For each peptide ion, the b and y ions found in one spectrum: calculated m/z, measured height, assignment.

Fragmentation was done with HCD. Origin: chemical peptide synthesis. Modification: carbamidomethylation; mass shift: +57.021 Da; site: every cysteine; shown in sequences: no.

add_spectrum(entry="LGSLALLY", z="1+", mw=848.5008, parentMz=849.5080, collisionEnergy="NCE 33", mass=[171.11, 182.08, 258.14, 295.17, 371.23, 408.25, 442.27, 555.35, 668.43], RelativeIntensity=[4, 2, 31, 14, 13, 2, 100, 49, 6], assignment=["b2", "y1", "b3", "y2", "b4", "y3", "b5", "b6", "b7"])

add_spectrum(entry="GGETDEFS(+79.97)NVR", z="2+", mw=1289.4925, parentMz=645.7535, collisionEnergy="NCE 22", mass=[115.05, 175.12, 244.09, 274.19, 345.14, 388.23, 460.17, 524.21, 555.23, 588.73, 589.21, 702.30, 736.28, 831.34, 946.37, 1047.41, 1116.39], RelativeIntensity=[25, 42, 49, 11, 62, 11, 35, 60, 60, 33, 32, 65, 19, 50, 100, 83, 11], assignment=["b2", "y1", "b3", "y2", "b4", "y3", "b5", "y8 2+", "y4", "y9 2+", "b6", "y5", "b7", "y6", "y7", "y8", "b10"])

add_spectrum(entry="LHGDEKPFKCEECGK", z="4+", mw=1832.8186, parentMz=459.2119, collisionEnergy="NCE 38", mass=[147.11, 204.13, 251.15, 308.17, 364.16, 385.50, 391.64, 423.20, 455.69, 462.73, 493.21, 528.57, 529.23, 552.24, 574.25, 577.75, 622.25, 641.80, 680.34, 706.32, 782.28, 792.35, 910.38, 1057.44, 1154.50], RelativeIntensity=[16, 34, 100, 12, 57, 14, 4, 33, 25, 1, 29, 2, 30, 11, 6, 57, 25, 5, 2, 2, 68, 5, 36, 18, 8], assignment=["y1", "y2", "b2", "b3", "y3", "y9 3+", "y6 2+", "b4", "y7 2+", "b8 2+", "y4", "y13 3+", "y8 2+", "b5", "y14 3+", "y9 2+", "y5", "y10 2+", "b6", "y11 2+", "y6", "y13 2+", "y7", "y8", "y9"])

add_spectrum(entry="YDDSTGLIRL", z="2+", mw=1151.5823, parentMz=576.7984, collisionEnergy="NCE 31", mass=[132.10, 279.10, 288.20, 394.12, 401.29, 481.16, 514.37, 571.39, 672.44, 759.47, 874.50, 989.53], RelativeIntensity=[2, 45, 15, 19, 17, 5, 7, 62, 46, 49, 100, 73], assignment=["y1", "b2", "y2", "b3", "y3", "b4", "y4", "y5", "y6", "y7", "y8", "y9"])

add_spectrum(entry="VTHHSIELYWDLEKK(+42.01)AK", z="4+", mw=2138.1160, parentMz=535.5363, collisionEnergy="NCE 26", mass=[147.11, 201.12, 281.64, 338.18, 379.74, 402.70, 437.26, 459.25, 475.24, 516.35, 530.30, 540.78, 562.27, 601.32, 611.83, 641.33, 645.39, 647.01, 668.37, 675.36, 680.69, 691.33, 732.89, 758.48, 804.40, 832.95, 873.50, 901.48, 917.48, 1059.58, 1080.55], RelativeIntensity=[6, 14, 3, 15, 42, 21, 11, 20, 4, 15, 27, 17, 14, 12, 47, 3, 22, 95, 39, 6, 100, 35, 65, 15, 12, 14, 21, 26, 19, 12, 11], assignment=["y1", "b2", "b5 2+", "b3", "y6 2+", "b7 2+", "y7 2+", "b8 2+", "b4", "y4", "y8 2+", "b9 2+", "b5", "y14 3+", "y9 2+", "b15 3+", "y5", "y15 3+", "y10 2+", "b6", "y16 3+", "b11 2+", "y11 2+", "y6", "b7", "y13 2+", "y7", "y14 2+", "b8", "y8", "b9"])

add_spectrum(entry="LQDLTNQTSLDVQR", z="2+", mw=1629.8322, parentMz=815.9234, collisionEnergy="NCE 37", mass=[175.12, 242.15, 303.18, 357.18, 402.25, 517.27, 630.36, 717.39, 818.44, 946.50, 1060.54, 1161.59, 1274.67, 1389.70], RelativeIntensity=[47, 52, 21, 99, 100, 30, 17, 54, 75, 36, 66, 82, 31, 53], assignment=["y1", "b2", "y2", "b3", "y3", "y4", "y5", "y6", "y7", "y8", "y9", "y10", "y11", "y12"])

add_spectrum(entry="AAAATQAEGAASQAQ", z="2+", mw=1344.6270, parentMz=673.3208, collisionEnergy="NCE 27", mass=[143.08, 147.08, 214.12, 218.11, 285.16, 346.17, 386.20, 433.20, 504.24, 514.26, 575.28, 585.30, 632.30, 714.34, 761.34, 771.36, 832.38, 842.40, 913.44, 960.44, 1000.47, 1061.49, 1128.53, 1199.57], RelativeIntensity=[9, 100, 24, 94, 16, 12, 11, 22, 16, 17, 4, 18, 21, 17, 9, 16, 9, 30, 23, 4, 7, 4, 7, 15], assignment=["b2", "y1", "b3", "y2", "b4", "y3", "b5", "y4", "y5", "b6", "y6", "b7", "y7", "b8", "y8", "b9", "y9", "b10", "b11", "y10", "b12", "y11", "b13", "b14"])

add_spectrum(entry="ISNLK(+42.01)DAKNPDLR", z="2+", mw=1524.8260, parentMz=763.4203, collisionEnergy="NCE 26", mass=[175.12, 288.20, 315.17, 500.28, 549.80, 598.36, 606.34, 614.33, 663.36, 706.88, 713.38, 742.42, 784.42, 813.46, 928.48, 1026.56, 1098.59, 1238.64], RelativeIntensity=[6, 100, 8, 35, 8, 8, 7, 21, 25, 25, 7, 8, 7, 22, 36, 16, 29, 74], assignment=["y1", "y2", "b3", "y4", "y9 2+", "b5", "y10 2+", "y5", "y11 2+", "y12 2+", "b6", "y6", "b7", "y7", "y8", "b9", "y9", "b11"])

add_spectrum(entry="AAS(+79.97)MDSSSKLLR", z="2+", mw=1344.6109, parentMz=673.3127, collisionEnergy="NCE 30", mass=[143.08, 175.12, 288.20, 310.08, 395.74, 401.29, 453.26, 518.78, 529.38, 556.15, 602.28, 616.41, 637.79, 703.45, 790.48, 905.51, 1036.55, 1058.42, 1203.54], RelativeIntensity=[12, 30, 17, 18, 18, 22, 16, 45, 11, 7, 25, 26, 2, 35, 85, 100, 44, 2, 4], assignment=["b2", "y1", "y2", "b3", "y7 2+", "y3", "y8 2+", "y9 2+", "y4", "b5", "y10 2+", "y5", "y11 2+", "y6", "y7", "y8", "y9", "b10", "y10"])

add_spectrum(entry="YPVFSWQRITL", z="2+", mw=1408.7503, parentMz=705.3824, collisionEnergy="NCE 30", mass=[233.15, 261.12, 360.19, 502.33, 507.26, 532.77, 575.32, 589.31, 594.29, 623.85, 630.39, 639.84, 816.47, 903.50, 1050.57, 1064.53, 1149.64, 1246.69], RelativeIntensity=[9, 54, 24, 11, 10, 11, 5, 13, 4, 30, 15, 9, 27, 59, 100, 3, 44, 13], assignment=["y2", "b2", "b3", "y4", "b4", "b8 2+", "y9 2+", "b9 2+", "b5", "y10 2+", "y5", "b10 2+", "y6", "y7", "y8", "b8", "y9", "y10"])

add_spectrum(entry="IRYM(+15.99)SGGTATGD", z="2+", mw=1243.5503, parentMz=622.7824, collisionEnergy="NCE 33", mass=[134.04, 191.07, 270.19, 292.11, 363.15, 391.19, 433.26, 441.71, 477.23, 527.75, 556.26, 580.29, 667.32, 724.34, 781.37, 882.41, 953.45, 1054.50], RelativeIntensity=[36, 76, 12, 66, 6, 2, 2, 20, 7, 18, 8, 15, 9, 16, 29, 58, 100, 26], assignment=["y1", "y2", "b2", "y3", "y4", "b7 2+", "b3", "b8 2+", "b9 2+", "b10 2+", "b11 2+", "b4", "b5", "b6", "b7", "b8", "b9", "b10"])

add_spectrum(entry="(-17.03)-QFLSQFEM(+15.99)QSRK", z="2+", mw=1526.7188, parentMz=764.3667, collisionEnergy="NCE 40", mass=[147.11, 259.11, 303.21, 372.19, 390.25, 397.69, 459.22, 471.23, 518.30, 535.26, 578.77, 587.28, 665.34, 734.35, 794.38, 941.45, 1010.43, 1069.51, 1156.54], RelativeIntensity=[13, 30, 27, 100, 42, 3, 52, 6, 45, 2, 5, 5, 25, 7, 26, 30, 2, 6, 9], assignment=["y1", "b2", "y2", "b3", "y3", "y6 2+", "b4", "y7 2+", "y4", "y8 2+", "y9 2+", "b5", "y5", "b6", "y6", "y7", "b8", "y8", "y9"])